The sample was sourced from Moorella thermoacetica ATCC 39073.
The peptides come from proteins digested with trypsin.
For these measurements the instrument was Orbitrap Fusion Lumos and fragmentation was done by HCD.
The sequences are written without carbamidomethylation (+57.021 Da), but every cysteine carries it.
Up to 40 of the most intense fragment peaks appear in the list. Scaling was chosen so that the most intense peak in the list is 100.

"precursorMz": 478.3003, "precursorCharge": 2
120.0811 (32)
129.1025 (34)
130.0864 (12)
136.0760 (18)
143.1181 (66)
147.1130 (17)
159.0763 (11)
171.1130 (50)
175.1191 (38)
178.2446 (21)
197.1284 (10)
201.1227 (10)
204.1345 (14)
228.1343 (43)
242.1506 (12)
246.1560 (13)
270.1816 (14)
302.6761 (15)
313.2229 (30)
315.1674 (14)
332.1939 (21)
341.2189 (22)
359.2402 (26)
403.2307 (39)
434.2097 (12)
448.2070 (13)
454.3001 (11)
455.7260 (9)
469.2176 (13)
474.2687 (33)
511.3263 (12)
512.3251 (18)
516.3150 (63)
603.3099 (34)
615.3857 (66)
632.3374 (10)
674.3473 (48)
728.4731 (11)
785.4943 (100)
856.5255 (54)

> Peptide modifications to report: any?
No modification to report.

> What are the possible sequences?
1) VAGLVLAQGK, 99%

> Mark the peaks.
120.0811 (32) ?
129.1025 (34) y1-H2O
130.0864 (12) y1-NH3
136.0760 (18) ?
143.1181 (66) a2
147.1130 (17) y1
159.0763 (11) ?
171.1130 (50) b2
175.1191 (38) ?
178.2446 (21) ?
197.1284 (10) ?
201.1227 (10) ?
204.1345 (14) y2
228.1343 (43) b3
242.1506 (12) internal AGL
246.1560 (13) ?
270.1816 (14) internal GLV
302.6761 (15) ?
313.2229 (30) a4
315.1674 (14) y3-NH3
332.1939 (21) y3
341.2189 (22) b4
359.2402 (26) ?
403.2307 (39) y4
434.2097 (12) ?
448.2070 (13) ?
454.3001 (11) ?
455.7260 (9) ?
469.2176 (13) ?
474.2687 (33) ?
511.3263 (12) ?
512.3251 (18) ?
516.3150 (63) y5
603.3099 (34) ?
615.3857 (66) y6
632.3374 (10) ?
674.3473 (48) ?
728.4731 (11) y7
785.4943 (100) y8
856.5255 (54) y9

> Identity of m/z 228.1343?
Ion b3 is the peak at m/z 228.1343: the first 3 residues (VAG), charge 1+.

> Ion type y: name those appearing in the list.
y1, y2, y3, y4, y5, y6, y7, y8 and y9.

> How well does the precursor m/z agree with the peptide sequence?
Referenced to the computed m/z of 478.3004, the error is -0.2 ppm.

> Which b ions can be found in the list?
b2, b3 and b4.